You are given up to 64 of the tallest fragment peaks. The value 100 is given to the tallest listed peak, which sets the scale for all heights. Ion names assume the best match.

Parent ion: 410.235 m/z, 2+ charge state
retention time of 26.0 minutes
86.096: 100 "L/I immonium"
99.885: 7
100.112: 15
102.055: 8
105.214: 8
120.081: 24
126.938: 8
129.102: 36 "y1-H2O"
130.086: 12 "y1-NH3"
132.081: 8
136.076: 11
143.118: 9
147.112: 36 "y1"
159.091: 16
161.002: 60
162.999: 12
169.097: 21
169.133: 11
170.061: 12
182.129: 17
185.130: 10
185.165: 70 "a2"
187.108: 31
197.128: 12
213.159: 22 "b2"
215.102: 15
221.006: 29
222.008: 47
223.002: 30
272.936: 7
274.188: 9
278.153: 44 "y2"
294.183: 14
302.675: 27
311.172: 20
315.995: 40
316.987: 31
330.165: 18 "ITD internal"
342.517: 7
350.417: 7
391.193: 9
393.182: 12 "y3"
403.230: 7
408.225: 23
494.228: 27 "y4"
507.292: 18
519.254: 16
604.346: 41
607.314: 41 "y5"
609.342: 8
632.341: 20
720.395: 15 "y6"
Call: VLITDMK (about even, 50%) or VIITDMK (about even, 50%)
Leucine and isoleucine cannot be told apart here.
Measured neutral mass: 818.455 Da

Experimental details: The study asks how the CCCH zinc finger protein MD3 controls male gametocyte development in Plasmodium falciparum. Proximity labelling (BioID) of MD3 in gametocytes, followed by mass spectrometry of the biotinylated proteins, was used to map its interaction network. Conditions of this sample: organism: Plasmodium falciparum. Enzyme used for proteolysis: trypsin. The technique used to fragment the peptides was HCD.